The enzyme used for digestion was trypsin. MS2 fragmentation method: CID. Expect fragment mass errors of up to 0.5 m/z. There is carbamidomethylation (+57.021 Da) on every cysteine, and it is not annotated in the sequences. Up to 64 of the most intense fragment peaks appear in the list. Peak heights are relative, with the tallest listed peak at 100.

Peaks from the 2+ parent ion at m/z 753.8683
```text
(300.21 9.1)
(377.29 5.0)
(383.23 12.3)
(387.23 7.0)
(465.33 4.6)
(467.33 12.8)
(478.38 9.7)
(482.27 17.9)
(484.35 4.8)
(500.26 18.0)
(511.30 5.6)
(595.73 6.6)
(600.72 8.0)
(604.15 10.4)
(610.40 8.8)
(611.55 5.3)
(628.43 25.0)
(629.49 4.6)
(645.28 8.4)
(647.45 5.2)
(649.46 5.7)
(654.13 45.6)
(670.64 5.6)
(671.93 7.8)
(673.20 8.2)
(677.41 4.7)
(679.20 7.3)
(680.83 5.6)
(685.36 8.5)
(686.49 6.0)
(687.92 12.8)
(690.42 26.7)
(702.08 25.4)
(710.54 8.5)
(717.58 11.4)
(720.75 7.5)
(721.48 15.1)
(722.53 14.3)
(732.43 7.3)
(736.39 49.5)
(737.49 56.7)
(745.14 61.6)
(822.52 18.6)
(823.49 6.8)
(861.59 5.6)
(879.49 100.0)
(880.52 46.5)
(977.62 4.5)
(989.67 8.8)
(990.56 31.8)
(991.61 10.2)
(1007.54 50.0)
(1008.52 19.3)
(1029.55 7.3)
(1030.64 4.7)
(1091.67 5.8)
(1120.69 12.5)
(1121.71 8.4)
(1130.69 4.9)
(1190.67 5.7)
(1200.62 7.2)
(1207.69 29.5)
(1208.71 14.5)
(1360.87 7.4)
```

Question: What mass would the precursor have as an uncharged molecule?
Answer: 1505.722 Da. Working: subtract the proton mass 1.00728 from the m/z, then multiply by 2.

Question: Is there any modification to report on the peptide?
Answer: No modifications to list.

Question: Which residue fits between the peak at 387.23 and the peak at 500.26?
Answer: Between the peaks lies a gap of 113.03, matching leucine or isoleucine (L/I), for which the residue mass is 113.08.

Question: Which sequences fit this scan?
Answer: AEVSLQGTDQTTEK
Confidence in the match: 99%

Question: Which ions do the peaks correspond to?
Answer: y3 at 377.29; y4 at 478.38; y6 at 721.48; y7 at 822.52; y8 at 879.49; y9 at 1007.54; y10 at 1120.69; y11 at 1207.69; y12 2+ at 654.13; b3 at 300.21; b4 at 387.23; b5 at 500.26; b6 at 628.43; b7 at 685.36; b10 at 1029.55; b11 at 1130.69; y8-H2O at 861.59; y9-NH3 at 990.56; y11-NH3 at 1190.67; b5-H2O at 482.27; b6-H2O at 610.40; prec-H2O 2+ at 745.14; b6 isotope at 629.49; y7 isotope at 823.49; y8 isotope at 880.52; y9-NH3 isotope at 991.61; y9 isotope at 1008.52; b10 isotope at 1030.64; y10 isotope at 1121.71; y11 isotope at 1208.71

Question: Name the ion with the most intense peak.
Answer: m/z 879.49 represents y8, namely the last 8 residues (GTDQTTEK), charge 1+.

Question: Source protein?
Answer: Uncharacterized ABC transporter ATP-binding protein YdbJ (ydbJ, P96605), residues 214 to 227.

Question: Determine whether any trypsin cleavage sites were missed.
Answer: None.

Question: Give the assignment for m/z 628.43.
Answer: m/z: 628.43 | Ion: b6 | Description: the first 6 residues (AEVSLQ), charge 1+